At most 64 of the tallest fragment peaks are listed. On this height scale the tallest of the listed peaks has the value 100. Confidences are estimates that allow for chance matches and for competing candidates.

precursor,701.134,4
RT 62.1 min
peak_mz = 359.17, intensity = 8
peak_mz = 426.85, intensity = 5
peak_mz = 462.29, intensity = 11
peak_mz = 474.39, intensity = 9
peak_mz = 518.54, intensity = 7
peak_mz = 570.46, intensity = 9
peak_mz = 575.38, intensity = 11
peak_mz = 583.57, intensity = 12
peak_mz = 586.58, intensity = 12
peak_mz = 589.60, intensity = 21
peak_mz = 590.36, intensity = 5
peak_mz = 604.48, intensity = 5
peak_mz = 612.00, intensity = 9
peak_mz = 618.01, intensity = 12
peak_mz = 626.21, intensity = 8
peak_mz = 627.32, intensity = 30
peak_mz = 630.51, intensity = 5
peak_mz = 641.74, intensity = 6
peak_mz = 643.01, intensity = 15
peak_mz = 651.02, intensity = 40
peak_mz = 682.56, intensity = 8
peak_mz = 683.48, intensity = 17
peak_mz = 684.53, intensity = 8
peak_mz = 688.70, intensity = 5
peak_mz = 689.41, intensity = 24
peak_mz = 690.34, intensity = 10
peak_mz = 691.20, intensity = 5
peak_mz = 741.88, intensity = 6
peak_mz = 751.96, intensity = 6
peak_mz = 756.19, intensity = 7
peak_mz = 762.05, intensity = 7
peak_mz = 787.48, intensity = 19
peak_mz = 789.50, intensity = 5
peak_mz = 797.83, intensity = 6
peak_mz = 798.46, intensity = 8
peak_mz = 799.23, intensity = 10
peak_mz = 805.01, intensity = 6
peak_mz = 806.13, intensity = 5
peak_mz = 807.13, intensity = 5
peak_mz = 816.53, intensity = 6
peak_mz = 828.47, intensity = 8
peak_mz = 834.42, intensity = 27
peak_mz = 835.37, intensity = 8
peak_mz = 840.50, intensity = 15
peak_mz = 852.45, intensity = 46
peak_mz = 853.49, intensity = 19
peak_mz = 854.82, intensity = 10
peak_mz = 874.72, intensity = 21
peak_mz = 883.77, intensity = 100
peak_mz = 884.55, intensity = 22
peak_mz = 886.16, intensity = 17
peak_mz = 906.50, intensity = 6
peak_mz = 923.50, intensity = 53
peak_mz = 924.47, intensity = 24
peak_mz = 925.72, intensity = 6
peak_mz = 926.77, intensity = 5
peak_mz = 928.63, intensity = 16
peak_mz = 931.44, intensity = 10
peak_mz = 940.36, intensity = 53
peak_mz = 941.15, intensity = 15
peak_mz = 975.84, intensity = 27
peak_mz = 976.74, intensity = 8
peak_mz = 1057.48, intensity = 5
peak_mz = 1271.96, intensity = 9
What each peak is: 575.38 y5, 689.41 y6 +N, 852.45 y7 +Y, 426.85 y7^2, 923.50 y8 +A, 604.48 y12^2, 683.48 y14^2 +GT, 741.88 y22^3, 840.50 y25^3 +PVV, 583.57 b11^2, 883.77 b19^2, 940.36 b20^2 +I, 975.84 b21^2 +A, 1271.96 b26^2, 906.50 y8-NH3, 816.53 b8-H2O, 874.72 b19-H2O^2, 462.29 b5-H2O or y8^2, 690.34 y6+i, 853.49 y7+i, 924.47 y8+i
Potential peptides:
  IGLPVVVRPAYTLGGTGGGIAYNGEELK (0.99)
Modified residues: none
Chemical formula: C127H205N33O38
Monoisotopic mass: 2800.5123 Da
Intensity explained: 51%
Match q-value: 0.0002
Measured neutral mass: 2800.507 Da

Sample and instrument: Sample details: run type: fraction series; organism: Methanosaeta and Candidatus Velamenicoccus archaeovorus (enrichment culture); material: cells; medium: methanogenic medium with limonene as carbon source; extract: 10 000 S pellet (10kS cells); fraction: gel slice 01. Proteins were cut into peptides with trypsin. Fragmentation: CID; instrument: LTQ Orbitrap Velos. MS2 resolution: low (0.5 m/z tolerance).